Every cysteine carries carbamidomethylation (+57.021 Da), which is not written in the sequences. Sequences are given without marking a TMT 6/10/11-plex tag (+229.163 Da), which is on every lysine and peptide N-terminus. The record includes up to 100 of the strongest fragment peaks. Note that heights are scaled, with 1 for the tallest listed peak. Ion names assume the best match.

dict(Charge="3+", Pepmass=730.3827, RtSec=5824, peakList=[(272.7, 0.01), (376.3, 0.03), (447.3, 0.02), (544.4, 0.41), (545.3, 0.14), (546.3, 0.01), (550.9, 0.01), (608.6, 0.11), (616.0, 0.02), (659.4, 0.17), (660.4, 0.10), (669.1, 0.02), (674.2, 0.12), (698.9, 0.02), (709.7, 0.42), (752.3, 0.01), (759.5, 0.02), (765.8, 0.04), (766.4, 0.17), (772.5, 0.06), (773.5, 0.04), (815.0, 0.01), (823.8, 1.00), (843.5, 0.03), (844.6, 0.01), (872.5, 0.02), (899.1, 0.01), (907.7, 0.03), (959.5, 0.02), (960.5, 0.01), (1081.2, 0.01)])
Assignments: 376.3 is y1; 447.3 is y2; 544.4 is y3; 608.6 is b8^2; 659.4 is y4; 674.2 is b9^2; 709.7 is b10^2; 765.8 is b11^2; 772.5 is y5; 773.5 is y5 M+1; 823.8 is b12^2; 843.5 is y6; 844.6 is y6 M+1
Plausible peptides: {"QHEEYIADMALDPAK": "confident, 99%"}
Elemental formula: C91[13C]8H155N21[15N]2O30S | Monoisotopic mass: 2188.1240 Da | Precursor error: +1.0 ppm | Explained intensity: 79% | Cleavages seen: 7 of 14 | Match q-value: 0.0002 | Order not fixed by the main ion series: Q1-D8

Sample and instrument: Sample from Homo sapiens. The sample: run type: fraction series; strain: Jurkat; material: cells; health: T-cell acute lymphoblastic leukemia cell line; time: 4 hours; tmt channels: vehicle (DMSO) x3, ALV1 1 µM, ALV2 1 µM; fraction: 1. Cleavage enzyme: trypsin. Instrument: Orbitrap Fusion Lumos; fragmentation: CID. MS2 resolution: low (0.5 m/z tolerance).